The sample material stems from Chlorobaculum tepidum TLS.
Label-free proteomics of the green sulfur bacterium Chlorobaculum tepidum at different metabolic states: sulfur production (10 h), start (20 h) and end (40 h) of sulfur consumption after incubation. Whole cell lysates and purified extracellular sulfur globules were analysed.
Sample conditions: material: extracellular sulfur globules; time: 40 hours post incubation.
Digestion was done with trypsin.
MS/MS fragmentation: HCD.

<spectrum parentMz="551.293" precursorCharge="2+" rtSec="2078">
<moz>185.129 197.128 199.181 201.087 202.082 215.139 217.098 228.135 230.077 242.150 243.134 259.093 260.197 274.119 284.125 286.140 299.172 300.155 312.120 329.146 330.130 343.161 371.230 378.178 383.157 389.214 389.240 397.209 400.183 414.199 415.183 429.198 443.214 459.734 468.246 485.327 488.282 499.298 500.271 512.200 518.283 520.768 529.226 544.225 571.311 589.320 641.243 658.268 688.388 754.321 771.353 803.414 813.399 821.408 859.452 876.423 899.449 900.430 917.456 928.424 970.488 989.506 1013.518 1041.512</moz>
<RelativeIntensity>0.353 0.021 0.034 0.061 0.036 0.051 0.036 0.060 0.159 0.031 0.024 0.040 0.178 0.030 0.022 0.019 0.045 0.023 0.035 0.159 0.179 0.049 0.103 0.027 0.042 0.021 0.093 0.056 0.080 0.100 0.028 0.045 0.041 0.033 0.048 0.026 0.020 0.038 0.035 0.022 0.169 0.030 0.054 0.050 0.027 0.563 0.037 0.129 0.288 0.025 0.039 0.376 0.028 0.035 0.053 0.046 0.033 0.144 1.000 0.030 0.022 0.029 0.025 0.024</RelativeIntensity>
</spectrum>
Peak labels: 260.197 = y2 +IK, 389.240 = y3 +E, 518.283 = y4 +E, 589.320 = y5 +A, 688.388 = y6 +V, 803.414 = y7 +D, 917.456 = y8 +N, 185.129 = b2 +AL, 299.172 = b3 +N, 414.199 = b4 +D, 371.230 = y3-H2O, 500.271 = y4-H2O, 571.311 = y5-H2O, 899.449 = y8-H2O, 900.430 = y8-NH3, 1013.518 = y9-NH3, 201.087 = int(AE), 202.082 = int(ND-CO), 215.139 = int(EI-CO), 228.135 = int(LN), 230.077 = int(ND), 243.134 = int(EI), 259.093 = int(EE), 286.140 = int(DVA), 300.155 = int(VAE), 312.120 = int(AEE-H2O), 329.146 = int(NDV), 330.130 = int(AEE), 343.161 = int(LND), 400.183 = int(NDVA), 415.183 = int(DVAE), 429.198 = int(VAEE), 443.214 = int(AEEI)
Putative peptide: ALNDVAEEIK
Conf.: almost certain, 99%
Alternative assignments: none found
Calculated mass: 1100.5714 Da
Backbone bonds with an ion: 7 of 9
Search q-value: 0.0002
Source protein: Cell division protein FtsA (ftsA, Q8KGD7)
Species: Chlorobaculum tepidum